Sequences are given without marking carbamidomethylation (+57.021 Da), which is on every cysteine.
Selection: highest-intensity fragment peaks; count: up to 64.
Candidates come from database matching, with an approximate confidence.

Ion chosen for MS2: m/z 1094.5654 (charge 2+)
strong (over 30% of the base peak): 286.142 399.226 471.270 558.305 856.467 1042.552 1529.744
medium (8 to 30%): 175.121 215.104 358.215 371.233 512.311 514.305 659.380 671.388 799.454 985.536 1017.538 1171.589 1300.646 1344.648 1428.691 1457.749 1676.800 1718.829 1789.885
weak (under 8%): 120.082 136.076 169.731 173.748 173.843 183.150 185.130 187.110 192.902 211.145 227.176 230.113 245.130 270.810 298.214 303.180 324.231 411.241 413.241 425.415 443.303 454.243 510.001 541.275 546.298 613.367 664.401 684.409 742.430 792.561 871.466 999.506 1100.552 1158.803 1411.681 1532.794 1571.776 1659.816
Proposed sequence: DVAILFTQEEWGQLSPAQR
Match confidence: 0.99
Molecular formula: C98H150N26O31
Error: +9.2 ppm
Explained intensity: 80%
Bonds covered: 16 of 18
Order taken from the database: D1-V2, P16-A17
Ions assigned:
- 471.270: y4
- 558.305: y5
- 286.142: b3
- 399.226: b4
- 856.467: y8
- 1529.744: y13
- 1042.552: y9
- 671.388: y6
- 1300.646: y11
- 215.104: b2
- 1171.589: y10
- 1676.800: y14
- 512.311: b5
- 175.121: y1
- 799.454: y7
- 1428.691: y12
- 659.380: b6
- 1789.885: y15
- 1017.538: b9
- 371.233: a4
- 185.130: int(AI)
- 1411.681: y12-NH3
- 454.243: y4-NH3
- 187.110: a2
- 999.506: b9-H2O
- 742.430: b7-H2O
- 120.082: Imm-F
- 871.466: b8-NH3
- 303.180: y2
- 227.176: int(IL)
- 541.275: y5-NH3
- 298.214: int(AIL)
- 230.113: int(TQ)

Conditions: This sample is of Homo sapiens origin. Proteolysis: trypsin. Which fragmentation method? HCD.